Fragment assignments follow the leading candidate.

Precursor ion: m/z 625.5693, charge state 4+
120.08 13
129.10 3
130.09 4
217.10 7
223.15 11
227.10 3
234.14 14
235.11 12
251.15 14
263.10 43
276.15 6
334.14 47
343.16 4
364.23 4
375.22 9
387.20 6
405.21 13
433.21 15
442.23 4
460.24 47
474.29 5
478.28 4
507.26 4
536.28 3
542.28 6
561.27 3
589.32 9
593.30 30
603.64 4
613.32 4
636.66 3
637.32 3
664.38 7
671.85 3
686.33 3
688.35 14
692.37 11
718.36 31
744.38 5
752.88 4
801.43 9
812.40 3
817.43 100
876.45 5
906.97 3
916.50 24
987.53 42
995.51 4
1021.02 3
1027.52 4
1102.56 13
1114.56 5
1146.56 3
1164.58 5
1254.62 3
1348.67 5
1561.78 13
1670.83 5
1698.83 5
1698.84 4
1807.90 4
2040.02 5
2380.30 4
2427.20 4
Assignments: y(4)+ = 460.24 | b(5)+ = 593.30 | y(6)+ = 688.35 | b(2)+ = 251.15 | y(2)+ = 234.14 | b(14)+ = 1561.78 | b(6)+ = 692.37 | a(2)+ = 223.15 | y(7)+ = 801.43 | a(6)+ = 664.38 | b(18)+ = 2040.02 | b(15)+ = 1698.83 | b(8)+ = 876.45 | a(15)+ = 1670.83 | b(10)+ = 1114.56 | y(4)-H2O+ = 442.23 | int. LND = 343.16 | y(16)+ = 1807.90 | b(9)++ = 507.26 | b(13)++ = 752.88 | b(3)+ = 364.23 | y(1)-NH3+ = 130.09 | y(9)+ = 995.51 | b(4)+ = 478.28 | int. PSHTI = 536.28 | y(1)-H2O+ = 129.10 | y(11)-H2O+ = 1254.62 | y(14)++ = 812.40
Interpretation: HLLNDVPSHTINYGHIIDPESK (prob. 99%)
Elemental formula: C111H171N31O35 | Theoretical neutral mass: 2498.2554 Da | Bonds covered: 14 of 21 | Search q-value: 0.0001 | Organism: Staphylococcus aureus | Neutral mass: 2498.248 Da | Residues the ladder does not order: H1-L2, P7-S8, I11-Y13, I17-D18, P19-E20, S21-K22

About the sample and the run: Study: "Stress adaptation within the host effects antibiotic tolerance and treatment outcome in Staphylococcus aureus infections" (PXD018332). Source organism: Staphylococcus aureus. Sample conditions: extract: insoluble protein fraction, trypsin digest. The proteins underwent trypsin digestion. The spectra were recorded on Q Exactive.